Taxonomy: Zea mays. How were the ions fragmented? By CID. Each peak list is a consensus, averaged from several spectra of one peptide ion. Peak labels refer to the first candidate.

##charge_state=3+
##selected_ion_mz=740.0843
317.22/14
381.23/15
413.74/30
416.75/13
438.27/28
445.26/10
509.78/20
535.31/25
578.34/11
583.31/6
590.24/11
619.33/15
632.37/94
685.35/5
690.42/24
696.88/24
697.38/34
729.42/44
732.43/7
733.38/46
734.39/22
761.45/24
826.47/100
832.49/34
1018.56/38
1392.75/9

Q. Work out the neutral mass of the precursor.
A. 2217.231 Da, which is the difference m/z − 1.00728 multiplied by 3.

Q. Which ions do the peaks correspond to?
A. 438.27 = y4; 535.31 = y5; 632.37 = y6; 729.42 = y7; 826.47 = y8; 413.74 = y8++; 690.42 = b7; 761.45 = b8; 381.23 = b8++; 832.49 = b9; 416.75 = b9++; 445.26 = b10++; 1018.56 = b11; 509.78 = b11++; 583.31 = b12++; 1392.75 = b14; 696.88 = b14++; 685.35 = y13-NH3++; 734.39 = precursor-NH3+++; 697.38 = b14++ M+1

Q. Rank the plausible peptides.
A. HLIAAALAAGEFNLPPPPPPPK
Certainty: 0.99

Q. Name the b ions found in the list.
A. b7, b8, b9, b10, b11, b12 and b14.

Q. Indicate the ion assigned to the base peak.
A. That's y8 at m/z 826.47, in other words the last 8 residues (PPPPPPPK), charge 1+.

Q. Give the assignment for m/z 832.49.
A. m/z 832.49 = b9; the first 9 residues (HLIAAALAA), charge 1+.